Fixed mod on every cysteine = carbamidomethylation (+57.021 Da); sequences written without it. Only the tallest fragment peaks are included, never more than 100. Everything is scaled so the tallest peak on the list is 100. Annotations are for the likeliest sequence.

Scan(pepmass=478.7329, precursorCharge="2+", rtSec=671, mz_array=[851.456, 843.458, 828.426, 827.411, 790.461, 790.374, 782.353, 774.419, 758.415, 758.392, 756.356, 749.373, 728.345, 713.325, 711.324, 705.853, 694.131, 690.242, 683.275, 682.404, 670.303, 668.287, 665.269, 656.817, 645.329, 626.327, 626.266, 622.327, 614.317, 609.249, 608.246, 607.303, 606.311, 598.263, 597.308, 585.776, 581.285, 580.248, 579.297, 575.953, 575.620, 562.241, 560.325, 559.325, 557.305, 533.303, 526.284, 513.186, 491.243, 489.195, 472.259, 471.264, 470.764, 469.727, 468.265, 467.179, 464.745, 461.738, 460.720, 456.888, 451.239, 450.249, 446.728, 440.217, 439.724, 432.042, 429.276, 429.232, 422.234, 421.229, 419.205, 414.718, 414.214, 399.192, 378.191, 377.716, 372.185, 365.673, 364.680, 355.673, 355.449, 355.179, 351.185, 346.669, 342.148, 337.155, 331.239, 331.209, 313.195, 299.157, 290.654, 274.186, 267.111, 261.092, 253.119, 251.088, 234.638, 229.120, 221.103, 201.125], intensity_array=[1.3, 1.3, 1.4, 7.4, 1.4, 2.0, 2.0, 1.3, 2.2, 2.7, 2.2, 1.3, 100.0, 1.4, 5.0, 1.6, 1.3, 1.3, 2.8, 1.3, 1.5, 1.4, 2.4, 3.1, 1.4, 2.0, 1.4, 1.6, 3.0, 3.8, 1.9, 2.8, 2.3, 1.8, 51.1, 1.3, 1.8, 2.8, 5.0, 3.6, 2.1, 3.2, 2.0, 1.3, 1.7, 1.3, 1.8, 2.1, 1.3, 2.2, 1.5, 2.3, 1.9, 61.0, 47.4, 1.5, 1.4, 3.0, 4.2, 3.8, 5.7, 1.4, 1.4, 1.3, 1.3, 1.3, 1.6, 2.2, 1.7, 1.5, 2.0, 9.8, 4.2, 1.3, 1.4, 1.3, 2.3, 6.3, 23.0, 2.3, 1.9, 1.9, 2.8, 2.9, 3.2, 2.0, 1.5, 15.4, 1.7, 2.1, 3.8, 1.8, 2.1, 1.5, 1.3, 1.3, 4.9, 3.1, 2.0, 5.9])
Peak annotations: a2 201.125, b2 229.120, y4^2+ 234.638, int ME 261.092, y2 274.186, y5^2+ 299.157, y3-18 313.195, y3 331.209, b6^2+ 342.148, y6-18^2+ 355.673, y6^2+ 364.680, y7^2+ 414.214, y4-17 451.239, y4 468.265, parent-18^2+ 469.727, b4 489.195, y5-18 579.297, y5 597.308, a5 598.263, b5-18 608.246, b5 626.266, b6-18 665.269, b6 683.275, y6-17 711.324, y6 728.345, b7 782.353, y7 827.411
ID: EVMEHGVR (confident, 99%)
Formula: C39H65N13O13S
Calculated mass: 955.4546 Da
Matched intensity: 70%
Bond coverage: 7 of 7
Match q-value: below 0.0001
Precursor neutral mass: 955.451 Da
Stretches of unproven order: none

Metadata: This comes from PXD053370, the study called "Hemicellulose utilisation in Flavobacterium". The biological material was derived from Flavobacterium sp. F52. Sample details: material: whole cells; medium: minimal A medium with glucose. Enzymatic digestion was performed using trypsin. Instrument | Orbitrap Fusion.